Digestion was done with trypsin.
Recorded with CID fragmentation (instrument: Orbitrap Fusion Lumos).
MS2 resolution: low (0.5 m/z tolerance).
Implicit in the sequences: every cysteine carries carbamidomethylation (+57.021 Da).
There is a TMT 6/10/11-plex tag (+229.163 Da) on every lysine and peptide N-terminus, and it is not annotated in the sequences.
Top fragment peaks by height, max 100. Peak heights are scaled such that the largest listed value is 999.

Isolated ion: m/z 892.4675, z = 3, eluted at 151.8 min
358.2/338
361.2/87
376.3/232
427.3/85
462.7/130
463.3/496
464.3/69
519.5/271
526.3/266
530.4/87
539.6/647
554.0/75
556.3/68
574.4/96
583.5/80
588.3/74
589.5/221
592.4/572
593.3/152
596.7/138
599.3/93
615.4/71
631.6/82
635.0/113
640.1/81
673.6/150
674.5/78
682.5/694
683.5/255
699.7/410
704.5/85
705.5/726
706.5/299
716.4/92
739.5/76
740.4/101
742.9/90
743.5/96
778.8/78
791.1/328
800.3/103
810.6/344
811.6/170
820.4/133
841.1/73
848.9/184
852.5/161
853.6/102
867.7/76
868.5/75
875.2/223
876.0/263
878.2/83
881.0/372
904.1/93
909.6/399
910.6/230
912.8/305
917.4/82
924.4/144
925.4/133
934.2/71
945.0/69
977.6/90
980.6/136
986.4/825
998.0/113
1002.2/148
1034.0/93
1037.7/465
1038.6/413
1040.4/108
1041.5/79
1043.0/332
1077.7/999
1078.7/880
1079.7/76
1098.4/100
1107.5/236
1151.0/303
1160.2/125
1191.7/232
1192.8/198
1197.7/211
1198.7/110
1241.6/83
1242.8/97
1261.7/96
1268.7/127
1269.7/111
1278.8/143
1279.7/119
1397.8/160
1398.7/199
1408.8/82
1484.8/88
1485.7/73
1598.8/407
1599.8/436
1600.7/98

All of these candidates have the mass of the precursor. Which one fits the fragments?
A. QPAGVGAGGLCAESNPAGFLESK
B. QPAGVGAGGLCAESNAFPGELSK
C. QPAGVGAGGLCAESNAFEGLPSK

The peptide is QPAGVGAGGLCAESNPAGFLESK (A). Ion types: b and y; matched: 30 for A, 26 for B and 26 for C.

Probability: 99%
Ions assigned: 358.2: b1, 376.3: y1, 427.3: a2, 463.3: y2, 464.3: y2 isotope, 526.3: b3, 539.6: y8++, 574.4: y3-H2O, 583.5: b4, 592.4: y3, 593.3: y3 isotope, 599.3: b11++, 635.0: b12++, 640.1: y10++, 682.5: b5, 683.5: b5 isotope, 699.7: b13++, 704.5: y11++, 705.5: y4, 706.5: y4 isotope, 739.5: b6, 742.9: b14++, 791.1: b15-H2O++, 800.3: b15++, 810.6: b7, 811.6: b7 isotope, 852.5: y5, 853.6: y5 isotope, 875.2: b17-H2O++, 909.6: y6, 910.6: y6 isotope, 912.8: b18++, 924.4: b9 or y16-H2O++, 980.6: y7, 986.4: b19++, 1037.7: b10, 1043.0: b20++, 1077.7: y8, 1151.0: b22++, 1191.7: y9, 1192.8: y9 isotope, 1197.7: b11, 1198.7: b11 isotope, 1261.7: y10-NH3, 1268.7: b12, 1269.7: b12 isotope, 1278.8: y10, 1279.7: y10 isotope, 1397.8: b13, 1484.8: b14, 1485.7: b14 isotope, 1598.8: b15, 1599.8: b15 isotope